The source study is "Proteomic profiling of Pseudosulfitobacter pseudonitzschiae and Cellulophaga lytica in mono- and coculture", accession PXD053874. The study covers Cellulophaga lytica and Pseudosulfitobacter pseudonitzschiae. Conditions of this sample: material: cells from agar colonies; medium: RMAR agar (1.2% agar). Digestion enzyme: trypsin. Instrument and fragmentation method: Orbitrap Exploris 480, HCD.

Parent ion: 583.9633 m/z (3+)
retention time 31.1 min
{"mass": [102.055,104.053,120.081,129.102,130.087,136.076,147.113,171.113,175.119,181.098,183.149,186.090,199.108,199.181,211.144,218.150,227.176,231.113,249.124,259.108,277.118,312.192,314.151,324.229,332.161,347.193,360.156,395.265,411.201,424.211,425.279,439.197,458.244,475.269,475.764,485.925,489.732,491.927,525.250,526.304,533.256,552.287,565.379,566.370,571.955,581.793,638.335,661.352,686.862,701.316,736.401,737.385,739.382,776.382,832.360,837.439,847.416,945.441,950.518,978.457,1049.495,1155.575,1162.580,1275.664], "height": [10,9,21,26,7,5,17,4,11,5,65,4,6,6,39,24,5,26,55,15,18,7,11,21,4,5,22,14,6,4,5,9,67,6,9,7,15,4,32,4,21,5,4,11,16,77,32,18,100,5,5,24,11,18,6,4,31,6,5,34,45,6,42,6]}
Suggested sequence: EFTPILAMADKGEEAK
Match probability: 99%
Mods: none; Formula: C77H124N18O26S; Matched intensity: 84%; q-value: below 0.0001; Protein's organism: Cellulophaga lytica; Precursor neutral mass: 1748.868 Da; Order taken from the database: E1-F2, G12-E13
Matched peaks:
y13++ 686.86
y11++ 581.79
y13+++ 458.24
internal-PI-CO 183.15
a2 249.12
y10 1049.50
y11 1162.58
internal-PI 211.14
y9 978.46
y12++ 638.34
y10++ 525.25
y8 847.42
y1-H2O 129.10
y14++ 737.39
y2 218.15
b3-H2O 360.16
internal-PIL 324.23
imm F 120.08
y5 533.26
y6 661.35
b2 277.12
y7 776.38
y1 147.11
b2-H2O 259.11
y9++ 489.73
internal-PILA 395.27
a1 102.06
imm M 104.05
internal-TPI 312.19
y1-NH3 130.09
y12 1275.66
internal-IL-CO 199.18
internal-TP 199.11
internal-IL 227.18
y3 347.19
internal-TPIL 425.28
internal-TP-H2O 181.10
y8++ 424.21
y14+++ 491.93
internal-TP-CO 171.11
internal-PILAM 526.30